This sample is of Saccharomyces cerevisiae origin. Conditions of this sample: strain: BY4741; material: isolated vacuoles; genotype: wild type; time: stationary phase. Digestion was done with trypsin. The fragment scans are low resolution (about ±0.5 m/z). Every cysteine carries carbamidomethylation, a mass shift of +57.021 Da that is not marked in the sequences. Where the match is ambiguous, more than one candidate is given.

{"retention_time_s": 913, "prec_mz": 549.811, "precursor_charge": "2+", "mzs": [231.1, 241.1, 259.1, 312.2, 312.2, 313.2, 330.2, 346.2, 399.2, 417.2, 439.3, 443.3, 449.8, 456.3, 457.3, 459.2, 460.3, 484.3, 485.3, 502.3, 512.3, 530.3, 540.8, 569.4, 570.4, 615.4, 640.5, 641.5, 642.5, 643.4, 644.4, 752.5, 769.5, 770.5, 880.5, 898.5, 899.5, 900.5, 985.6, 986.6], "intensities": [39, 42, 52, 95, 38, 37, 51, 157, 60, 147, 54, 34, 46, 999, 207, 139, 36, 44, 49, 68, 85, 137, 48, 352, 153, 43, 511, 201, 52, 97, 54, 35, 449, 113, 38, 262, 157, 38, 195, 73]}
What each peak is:
456.3 → y4
569.4 → y5 +L
640.5 → y6 +A
769.5 → y7 +E
898.5 → y8 +E
449.8 → y8 2+
985.6 → y9 +S
330.2 → b3 +LSE
459.2 → b4 +E
530.3 → b5 +A
643.4 → b6 +L
439.3 → y4-NH3
752.5 → y7-NH3
880.5 → y8-H2O
484.3 → y9-H2O 2+
312.2 → b3-H2O
512.3 → b5-H2O
502.3 → a5
615.4 → a6
540.8 → precursor-H2O 2+
457.3 → y4 M+1
460.3 → b4 M+1
570.4 → y5 M+1
641.5 → y6 M+1
644.4 → b6 M+1
770.5 → y7 M+1
899.5 → y8 M+1
986.6 → y9 M+1
Best match: LSEEALPAIR (99%)
Chemical formula: C48H83N13O16 | Calculated mass: 1097.6081 Da | Cleavages seen: 6 of 9 | Species: Saccharomyces cerevisiae